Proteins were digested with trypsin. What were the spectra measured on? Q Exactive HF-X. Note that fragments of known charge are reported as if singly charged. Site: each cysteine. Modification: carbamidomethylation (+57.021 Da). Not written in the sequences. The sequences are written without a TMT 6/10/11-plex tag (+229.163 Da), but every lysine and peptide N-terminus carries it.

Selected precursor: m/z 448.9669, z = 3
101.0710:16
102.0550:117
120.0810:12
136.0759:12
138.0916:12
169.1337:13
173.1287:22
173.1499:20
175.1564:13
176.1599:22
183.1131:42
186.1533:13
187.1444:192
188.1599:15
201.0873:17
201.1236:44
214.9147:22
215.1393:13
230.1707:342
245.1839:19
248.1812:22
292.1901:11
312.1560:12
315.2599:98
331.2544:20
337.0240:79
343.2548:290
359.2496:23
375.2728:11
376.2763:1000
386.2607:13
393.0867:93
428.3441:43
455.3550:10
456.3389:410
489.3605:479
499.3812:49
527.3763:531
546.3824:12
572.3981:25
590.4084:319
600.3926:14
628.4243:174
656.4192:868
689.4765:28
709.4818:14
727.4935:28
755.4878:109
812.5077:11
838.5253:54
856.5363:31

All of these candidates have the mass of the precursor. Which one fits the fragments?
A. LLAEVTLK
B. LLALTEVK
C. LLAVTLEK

The answer is LLAEVTLK, option A. How many b and y ions match? 11 for A, 4 for B and 5 for C.

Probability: 99%
What each peak is: 376.2763 -> y1 | 656.4192 -> b4 | 527.3763 -> b3 | 489.3605 -> y2 | 456.3389 -> b2 | 230.1707 -> intact tag | 590.4084 -> y3 | 343.2548 -> b1 | 187.1444 -> int(TL-28) | 628.4243 -> a4 | 102.0550 -> imm. E | 755.4878 -> b5 | 315.2599 -> a1 | 838.5253 -> b6-18 | 499.3812 -> a3 | 201.1236 -> int(VT) | 428.3441 -> a2 | 183.1131 -> int(VT-18) | 856.5363 -> b6 | 689.4765 -> y4 | 727.4935 -> a5 | 572.3981 -> y3-18 | 359.2496 -> y1-17 | 173.1287 -> int(VT-28) | 245.1839 -> y2(2+) | 201.0873 -> int(AE) | 215.1393 -> int(TL)